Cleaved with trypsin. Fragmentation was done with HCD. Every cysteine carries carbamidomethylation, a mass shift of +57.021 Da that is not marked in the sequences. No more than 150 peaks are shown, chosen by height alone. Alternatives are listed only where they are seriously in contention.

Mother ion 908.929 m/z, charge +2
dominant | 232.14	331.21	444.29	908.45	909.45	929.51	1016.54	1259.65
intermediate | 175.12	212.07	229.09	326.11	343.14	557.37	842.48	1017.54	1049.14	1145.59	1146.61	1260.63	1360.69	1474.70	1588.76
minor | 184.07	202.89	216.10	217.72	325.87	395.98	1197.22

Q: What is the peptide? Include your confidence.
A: NNNNTNESSGNNILVGR
How sure: 99%
Other contenders: nothing close

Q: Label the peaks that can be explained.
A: 232.14 is y2, 1016.54 is y10, 444.29 is y4, 331.21 is y3, 929.51 is y9, 1259.65 is y12, 229.09 is b2, 1017.54 is y10 M+1, 1360.69 is y13, 1145.59 is y11, 1474.70 is y14, 842.48 is y8, 175.12 is y1, 212.07 is b2-NH3, 557.37 is y5, 343.14 is b3, 326.11 is b3-NH3, 1588.76 is y15, 216.10 is internal NT